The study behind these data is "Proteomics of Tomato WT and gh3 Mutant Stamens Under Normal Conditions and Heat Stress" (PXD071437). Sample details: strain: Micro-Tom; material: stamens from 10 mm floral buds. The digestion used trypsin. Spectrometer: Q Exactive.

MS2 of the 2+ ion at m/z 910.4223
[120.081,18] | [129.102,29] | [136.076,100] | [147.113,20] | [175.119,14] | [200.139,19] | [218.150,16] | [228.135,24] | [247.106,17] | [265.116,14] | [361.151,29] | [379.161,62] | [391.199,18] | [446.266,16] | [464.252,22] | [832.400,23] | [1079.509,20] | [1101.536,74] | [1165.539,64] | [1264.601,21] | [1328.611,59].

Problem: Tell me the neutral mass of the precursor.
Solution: 1818.830 Da, found by subtracting 1.00728 from the m/z and multiplying the difference by 2.

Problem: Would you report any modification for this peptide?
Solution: Yes, as follows: oxidation on M7.

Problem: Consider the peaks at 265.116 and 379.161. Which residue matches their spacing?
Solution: The gap is 114.045, which matches asparagine (N), residue mass 114.043.

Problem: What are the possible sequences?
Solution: YTNLYSM[+15.9949]VQEEVEAK (confidence 99%)

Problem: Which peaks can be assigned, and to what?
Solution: 129.102 -> y1-H2O, 136.076 -> imm. Y, 147.113 -> y1, 200.139 -> y2-H2O, 218.150 -> y2, 228.135 -> internal-NL, 247.106 -> b2-H2O, 265.116 -> b2, 361.151 -> b3-H2O, 379.161 -> b3, 391.199 -> internal-NLY, 446.266 -> y4, 832.400 -> y7, 1101.536 -> y10-CH4SO, 1165.539 -> y10, 1264.601 -> y11-CH4SO, 1328.611 -> y11

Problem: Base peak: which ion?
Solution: The ion observed at m/z 136.076 is imm. Y. It represents the immonium ion of tyrosine.